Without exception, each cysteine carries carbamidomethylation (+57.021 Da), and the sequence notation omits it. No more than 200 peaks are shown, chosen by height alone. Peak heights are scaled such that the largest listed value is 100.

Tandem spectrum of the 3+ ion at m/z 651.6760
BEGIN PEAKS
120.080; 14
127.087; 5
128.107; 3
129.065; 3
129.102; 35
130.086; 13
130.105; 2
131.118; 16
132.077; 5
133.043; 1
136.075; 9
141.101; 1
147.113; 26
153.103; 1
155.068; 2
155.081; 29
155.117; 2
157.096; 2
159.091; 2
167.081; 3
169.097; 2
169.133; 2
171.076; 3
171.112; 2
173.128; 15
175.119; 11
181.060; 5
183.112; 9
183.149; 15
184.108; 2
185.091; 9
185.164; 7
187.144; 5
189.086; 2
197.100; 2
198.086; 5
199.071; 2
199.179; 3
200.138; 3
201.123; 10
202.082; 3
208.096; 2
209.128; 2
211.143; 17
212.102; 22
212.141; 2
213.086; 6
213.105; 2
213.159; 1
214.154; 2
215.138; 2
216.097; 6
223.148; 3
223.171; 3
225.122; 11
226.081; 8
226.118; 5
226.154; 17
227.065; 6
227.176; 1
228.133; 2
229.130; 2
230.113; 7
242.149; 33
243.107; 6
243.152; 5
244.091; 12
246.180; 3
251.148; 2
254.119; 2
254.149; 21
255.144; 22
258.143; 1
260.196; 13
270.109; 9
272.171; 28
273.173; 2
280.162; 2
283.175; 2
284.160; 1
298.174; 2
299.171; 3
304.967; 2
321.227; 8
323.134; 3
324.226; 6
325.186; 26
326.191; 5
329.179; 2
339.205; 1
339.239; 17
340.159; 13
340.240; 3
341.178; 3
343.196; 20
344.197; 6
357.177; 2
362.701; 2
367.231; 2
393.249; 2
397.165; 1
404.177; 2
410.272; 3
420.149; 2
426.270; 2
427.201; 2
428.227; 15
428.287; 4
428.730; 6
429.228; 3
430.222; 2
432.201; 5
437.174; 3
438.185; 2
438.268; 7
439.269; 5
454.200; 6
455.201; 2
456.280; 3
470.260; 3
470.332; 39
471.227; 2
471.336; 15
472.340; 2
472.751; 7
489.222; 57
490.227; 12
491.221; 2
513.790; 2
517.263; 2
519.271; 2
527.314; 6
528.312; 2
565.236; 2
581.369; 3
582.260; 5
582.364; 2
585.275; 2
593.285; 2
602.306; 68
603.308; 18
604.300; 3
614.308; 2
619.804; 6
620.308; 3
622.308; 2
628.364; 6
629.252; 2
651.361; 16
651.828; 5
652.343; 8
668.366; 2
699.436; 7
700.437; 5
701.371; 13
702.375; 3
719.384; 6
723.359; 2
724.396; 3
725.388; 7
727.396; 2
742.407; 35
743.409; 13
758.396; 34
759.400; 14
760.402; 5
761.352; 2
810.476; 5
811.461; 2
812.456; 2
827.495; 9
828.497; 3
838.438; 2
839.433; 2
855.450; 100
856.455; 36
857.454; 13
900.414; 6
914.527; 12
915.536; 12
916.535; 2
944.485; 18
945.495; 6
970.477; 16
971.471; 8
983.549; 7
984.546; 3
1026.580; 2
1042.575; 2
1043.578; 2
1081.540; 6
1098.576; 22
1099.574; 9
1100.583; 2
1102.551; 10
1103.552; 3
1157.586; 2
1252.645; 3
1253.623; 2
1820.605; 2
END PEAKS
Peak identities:
175.12: y_1
272.17: y_2
432.20: y_3
489.22: y_4
602.31: y_5
701.37: y_6
758.40: y_7
855.45: y_8
428.23: y_8++
970.48: y_9
226.15: b_2
339.24: b_3
426.27: b_4
527.31: b_5
628.36: b_6
742.41: b_7
983.55: b_9
1098.58: b_10
1252.65: b_12
255.14: y_2-NH3
585.28: y_5-NH3
209.13: b_2-NH3
321.23: b_3-H2O
724.40: b_7-H2O
725.39: b_7-NH3
362.70: b_7-H2O++
1081.54: b_10-NH3
127.09: int PG-CO
129.10: int GV-CO
155.08: int PG
157.10: int GV
171.08: int ST-H2O
171.11: int LG
173.13: int IS-CO
183.11: int IS-H2O
183.15: int PI-CO
185.09: int DP-CO
185.16: int VL-CO
189.09: int ST
198.09: int TN-H2O
200.14: int NL-CO
201.12: int IS
211.14: int PI
213.09: int DP
213.16: int VL
216.10: int TN
228.13: int NL
244.09: int QD
254.15: int PGV
270.11: int DPG
298.17: int PIS
329.18: int TNL
357.18: int LQD
367.23: int PGVL
404.18: int STTN
614.31: int PISTTN
133.04: immonium C(cam)
130.11: int GV-CO iso1
273.17: y_2 iso1
340.24: b_3 iso1
428.73: y_8++ iso1
429.23: y_8++ iso2
490.23: y_4 iso1
603.31: y_5 iso1
702.38: y_6 iso1
743.41: b_7 iso1
759.40: y_7 iso1
760.40: y_7 iso2
856.46: y_8 iso1
857.45: y_8 iso2
984.55: b_9 iso1
1099.57: b_10 iso1
1100.58: b_10 iso2
Candidate: KPISTTNLQDPGVLGCPR (confidence 99%)
Bond coverage: 15 of 17 | From protein: MKIAA0225 protein (Nup205, Q6ZQG1) | Protein's organism: Mus musculus | Observed mass: 1952.006 Da | Order not shown by the fragments: K1-P2, L8-Q9
Likely interfering peptide: IQTLPNQNQSQTQPLLK, charge 3, m/z 651.02; its peaks: y_1 147.11, b_2 242.15, y_2 260.20, b_3 343.20, b_4 456.28, y_4 470.33, y_6 699.44, y_7 827.50, y_8 914.53

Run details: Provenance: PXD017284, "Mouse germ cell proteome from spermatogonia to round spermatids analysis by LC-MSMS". The sample analysed here came from Mus musculus. Experimental condition: material: male germ cells; fraction: fraction 4. Enzymatic digestion was performed using trypsin. Acquisition details: instrument Q Exactive HF, fragmentation HCD.